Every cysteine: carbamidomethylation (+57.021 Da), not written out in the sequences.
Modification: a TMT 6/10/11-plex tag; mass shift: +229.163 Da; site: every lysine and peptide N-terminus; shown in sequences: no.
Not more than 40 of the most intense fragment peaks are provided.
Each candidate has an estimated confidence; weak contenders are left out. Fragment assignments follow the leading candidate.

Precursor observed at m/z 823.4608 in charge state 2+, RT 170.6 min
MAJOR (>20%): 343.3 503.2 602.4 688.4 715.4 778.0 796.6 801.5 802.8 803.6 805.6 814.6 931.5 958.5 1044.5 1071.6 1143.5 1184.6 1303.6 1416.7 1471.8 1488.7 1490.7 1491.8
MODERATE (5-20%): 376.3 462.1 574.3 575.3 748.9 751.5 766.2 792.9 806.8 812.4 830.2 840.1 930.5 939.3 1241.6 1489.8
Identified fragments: 343.3 b1, 462.1 y4, 503.2 b2, 574.3 a3, 575.3 y5, 602.4 b3, 688.4 y6, 715.4 b4, 801.5 a5, 812.4 b5-NH3, 814.6 parent-H2O^2+, 930.5 a6, 931.5 y8, 958.5 b6, 1044.5 y9, 1071.6 b7, 1143.5 y10, 1184.6 b8, 1241.6 b9, 1303.6 y11, 1471.8 b11
Possible sequences:
1. LCVLNEILGTER [high]
Modifications: only the fixed ones
Formula: C68[13C]4H125N18[15N]O22S
Calculated monoisotopic mass: 1644.9072 Da
Precursor error: -0.1 ppm
Explained intensity: 65%
Source protein: Phosphatidylinositol 3,4,5-trisphosphate-dependent Rac exchanger 1 protein (PREX1, Q8TCU6)
Protein positions: 51-62
Measured neutral mass: 1644.907 Da

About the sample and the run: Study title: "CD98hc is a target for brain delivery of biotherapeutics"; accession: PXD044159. Derived from Homo sapiens. Protein cleavage by trypsin. Instrument: Orbitrap Fusion, CID. Fragment m/z values are accurate only to about 0.5.